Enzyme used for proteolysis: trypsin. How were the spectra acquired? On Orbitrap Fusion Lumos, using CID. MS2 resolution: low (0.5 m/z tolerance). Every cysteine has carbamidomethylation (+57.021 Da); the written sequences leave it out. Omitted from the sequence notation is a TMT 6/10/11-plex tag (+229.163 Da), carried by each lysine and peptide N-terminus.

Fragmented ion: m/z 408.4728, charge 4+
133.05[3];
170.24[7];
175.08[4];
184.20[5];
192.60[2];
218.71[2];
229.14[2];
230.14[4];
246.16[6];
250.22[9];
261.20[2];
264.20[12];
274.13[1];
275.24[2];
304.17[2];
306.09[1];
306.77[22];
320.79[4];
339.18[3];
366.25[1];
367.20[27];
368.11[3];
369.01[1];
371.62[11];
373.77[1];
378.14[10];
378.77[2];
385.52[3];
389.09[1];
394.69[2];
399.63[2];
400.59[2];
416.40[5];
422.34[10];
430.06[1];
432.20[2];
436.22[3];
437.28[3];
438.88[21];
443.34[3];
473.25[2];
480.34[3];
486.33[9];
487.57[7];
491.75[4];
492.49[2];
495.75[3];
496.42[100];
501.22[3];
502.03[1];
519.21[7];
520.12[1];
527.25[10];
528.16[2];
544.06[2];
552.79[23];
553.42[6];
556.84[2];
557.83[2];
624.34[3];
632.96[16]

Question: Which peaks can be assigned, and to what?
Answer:
175.08  y1 +R
432.20  y3 +QE
519.21  y4 +S
438.88  y5^2 +K
496.42  y6^2 +D
552.79  y7^2 +I
632.96  y8^2 +C
422.34  y8^3
367.20  b1 +H
527.25  b2 +C
264.20  b2^2
378.14  b4^2 +ID
556.84  b5^2 +K
371.62  b5^3
486.33  b8^3 +SQE
339.18  a1
368.11  b1 13C
520.12  y4 13C
528.16  b2 13C

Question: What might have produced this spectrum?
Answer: {"HCIDKSQER": "near certain"}